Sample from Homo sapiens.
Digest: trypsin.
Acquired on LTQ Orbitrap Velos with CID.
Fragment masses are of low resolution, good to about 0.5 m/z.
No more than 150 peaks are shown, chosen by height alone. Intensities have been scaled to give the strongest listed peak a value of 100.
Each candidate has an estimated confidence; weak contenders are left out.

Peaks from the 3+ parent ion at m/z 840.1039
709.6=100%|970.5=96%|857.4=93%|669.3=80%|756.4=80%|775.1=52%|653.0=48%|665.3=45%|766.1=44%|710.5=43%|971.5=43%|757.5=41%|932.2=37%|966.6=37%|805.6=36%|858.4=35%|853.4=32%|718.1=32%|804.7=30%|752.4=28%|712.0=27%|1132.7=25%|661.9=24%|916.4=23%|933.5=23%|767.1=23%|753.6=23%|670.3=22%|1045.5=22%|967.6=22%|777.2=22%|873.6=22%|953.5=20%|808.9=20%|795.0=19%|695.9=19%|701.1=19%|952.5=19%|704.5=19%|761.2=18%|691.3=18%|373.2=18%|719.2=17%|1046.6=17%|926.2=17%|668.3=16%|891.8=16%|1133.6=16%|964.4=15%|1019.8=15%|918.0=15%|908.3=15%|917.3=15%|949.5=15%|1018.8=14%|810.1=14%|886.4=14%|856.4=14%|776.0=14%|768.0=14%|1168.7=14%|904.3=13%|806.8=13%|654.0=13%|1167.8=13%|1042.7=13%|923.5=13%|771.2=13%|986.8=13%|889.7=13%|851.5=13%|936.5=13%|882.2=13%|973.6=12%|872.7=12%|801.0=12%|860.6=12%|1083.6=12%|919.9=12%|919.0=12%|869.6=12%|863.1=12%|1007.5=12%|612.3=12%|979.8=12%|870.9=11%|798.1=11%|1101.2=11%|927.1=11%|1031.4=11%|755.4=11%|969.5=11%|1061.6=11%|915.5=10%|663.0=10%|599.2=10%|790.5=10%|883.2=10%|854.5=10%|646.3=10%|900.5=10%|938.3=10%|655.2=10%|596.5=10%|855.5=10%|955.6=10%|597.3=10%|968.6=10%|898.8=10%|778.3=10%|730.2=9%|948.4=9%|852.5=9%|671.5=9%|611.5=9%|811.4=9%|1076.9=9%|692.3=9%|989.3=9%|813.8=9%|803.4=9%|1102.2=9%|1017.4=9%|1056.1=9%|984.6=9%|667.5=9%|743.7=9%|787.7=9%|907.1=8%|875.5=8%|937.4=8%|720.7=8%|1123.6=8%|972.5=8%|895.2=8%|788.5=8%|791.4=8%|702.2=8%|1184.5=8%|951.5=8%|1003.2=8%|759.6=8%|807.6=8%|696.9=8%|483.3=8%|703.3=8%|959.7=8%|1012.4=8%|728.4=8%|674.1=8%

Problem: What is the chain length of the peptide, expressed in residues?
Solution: A total of 22 residues.

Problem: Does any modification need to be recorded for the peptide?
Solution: Yep: carbamidomethylation on C10 and a heavy SILAC label on R22.

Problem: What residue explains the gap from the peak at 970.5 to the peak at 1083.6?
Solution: Gap: 113.1 | Match: leucine or isoleucine (L/I) | Residue mass: 113.1

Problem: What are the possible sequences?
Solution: IPQSHIQQIC(cam)ETILTSGENLAR(+10) 99%

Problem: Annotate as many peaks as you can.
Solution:
  483.3 y4
  612.3 y5
  669.3 y6
  756.4 y7
  857.4 y8
  970.5 y9
  1083.6 y10
  1184.5 y11
  1045.5 b9
  718.1 b12²⁺
  775.1 b13²⁺
  1167.8 b21²⁺
  728.4 y13-H2O²⁺
  709.6 b12-H2O²⁺
  766.1 b13-H2O²⁺
  670.3 y6 M+1
  757.5 y7 M+1
  858.4 y8 M+1
  971.5 y9 M+1
  1046.6 b9 M+1